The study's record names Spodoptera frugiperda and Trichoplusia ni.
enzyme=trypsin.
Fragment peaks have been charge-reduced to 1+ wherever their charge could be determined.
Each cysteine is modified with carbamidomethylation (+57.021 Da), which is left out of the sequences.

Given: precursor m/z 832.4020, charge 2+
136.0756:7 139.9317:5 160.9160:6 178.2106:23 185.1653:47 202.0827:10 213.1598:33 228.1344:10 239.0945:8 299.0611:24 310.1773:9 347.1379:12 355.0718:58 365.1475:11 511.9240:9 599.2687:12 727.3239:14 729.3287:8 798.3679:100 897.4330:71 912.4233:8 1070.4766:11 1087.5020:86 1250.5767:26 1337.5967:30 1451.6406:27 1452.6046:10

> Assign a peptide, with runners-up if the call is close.
VLNSYW(+3.99)VAQDSSYK
P(correct): 90%

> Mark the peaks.
136.08 immonium Y, 185.17 a2, 202.08 internal-NS, 213.16 b2, 228.13 internal-LN, 310.18 y2, 347.14 internal-NSY-H2O, 365.15 internal-NSY, 599.27 y5, 727.32 y6, 798.37 y7, 897.43 y8, 1070.48 y9-NH3, 1087.50 y9, 1250.58 y10, 1337.60 y11, 1451.64 y12

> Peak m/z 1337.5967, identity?
m/z 1337.5967, ion y11, the last 11 residues (SYWVAQDSSYK), charge 1+.